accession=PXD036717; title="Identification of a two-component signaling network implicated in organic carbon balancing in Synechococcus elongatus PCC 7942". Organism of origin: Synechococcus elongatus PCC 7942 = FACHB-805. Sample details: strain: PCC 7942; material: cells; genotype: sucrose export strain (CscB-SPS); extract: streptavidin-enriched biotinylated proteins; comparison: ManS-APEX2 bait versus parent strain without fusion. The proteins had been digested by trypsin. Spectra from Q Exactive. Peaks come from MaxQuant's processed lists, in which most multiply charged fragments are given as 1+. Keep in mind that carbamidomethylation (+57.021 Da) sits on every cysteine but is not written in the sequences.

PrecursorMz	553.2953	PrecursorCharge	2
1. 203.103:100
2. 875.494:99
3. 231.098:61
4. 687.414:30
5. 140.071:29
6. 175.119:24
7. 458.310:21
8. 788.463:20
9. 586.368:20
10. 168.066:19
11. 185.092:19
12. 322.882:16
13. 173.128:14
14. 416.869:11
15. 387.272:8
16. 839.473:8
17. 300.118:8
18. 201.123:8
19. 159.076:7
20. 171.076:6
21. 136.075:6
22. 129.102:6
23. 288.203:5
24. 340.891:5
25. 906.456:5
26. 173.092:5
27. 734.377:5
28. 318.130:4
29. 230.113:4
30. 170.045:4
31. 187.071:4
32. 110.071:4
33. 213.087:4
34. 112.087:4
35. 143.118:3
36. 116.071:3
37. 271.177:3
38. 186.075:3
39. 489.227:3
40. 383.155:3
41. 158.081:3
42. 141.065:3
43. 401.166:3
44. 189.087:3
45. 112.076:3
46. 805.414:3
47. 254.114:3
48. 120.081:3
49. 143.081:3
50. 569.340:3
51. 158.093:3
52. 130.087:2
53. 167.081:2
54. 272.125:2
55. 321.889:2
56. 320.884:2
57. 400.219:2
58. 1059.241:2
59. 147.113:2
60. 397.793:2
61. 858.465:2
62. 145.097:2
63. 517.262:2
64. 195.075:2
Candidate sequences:
1. TESTTQAVIR, 0.99
Chemical formula: C45H80N14O18 | Bond coverage: 8 of 9 | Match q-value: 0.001 | Protein's organism: Synechococcus sp. | Measured neutral mass: 1104.576 Da | Termini: one end was not made by the enzyme | Order not fixed by the main ion series: T1-E2
Peak assignments:
1. 203.103:100 [a2]
2. 875.494:99 [y8]
3. 231.098:61 [b2]
4. 687.414:30 [y6]
5. 140.071:29 [?]
6. 175.119:24 [y1]
7. 458.310:21 [y4]
8. 788.463:20 [y7]
9. 586.368:20 [y5]
10. 168.066:19 [?]
11. 185.092:19 [?]
12. 322.882:16 [?]
13. 173.128:14 [?]
14. 416.869:11 [?]
15. 387.272:8 [y3]
16. 839.473:8 [?]
17. 300.118:8 [b3-18]
18. 201.123:8 [?]
19. 159.076:7 [?]
20. 171.076:6 [ST-18 internal]
21. 136.075:6 [?]
22. 129.102:6 [?]
23. 288.203:5 [y2]
24. 340.891:5 [?]
25. 906.456:5 [?]
26. 173.092:5 [?]
27. 734.377:5 [?]
28. 318.130:4 [b3]
29. 230.113:4 [TQ internal]
30. 170.045:4 [?]
31. 187.071:4 [?]
32. 110.071:4 [?]
33. 213.087:4 [b2-18]
34. 112.087:4 [imm. R-17]
35. 143.118:3 [?]
36. 116.071:3 [?]
37. 271.177:3 [y2-17]
38. 186.075:3 [?]
39. 489.227:3 [?]
40. 383.155:3 [?]
41. 158.081:3 [?]
42. 141.065:3 [?]
43. 401.166:3 [b4-18]
44. 189.087:3 [ST internal]
45. 112.076:3 [?]
46. 805.414:3 [?]
47. 254.114:3 [?]
48. 120.081:3 [?]
49. 143.081:3 [?]
50. 569.340:3 [y5-17]
51. 158.093:3 [y1-17]
52. 130.087:2 [?]
53. 167.081:2 [?]
54. 272.125:2 [?]
55. 321.889:2 [?]
56. 320.884:2 [?]
57. 400.219:2 [TQAV internal]
58. 1059.241:2 [?]
59. 147.113:2 [?]
60. 397.793:2 [?]
61. 858.465:2 [y8-17]
62. 145.097:2 [?]
63. 517.262:2 [?]
64. 195.075:2 [?]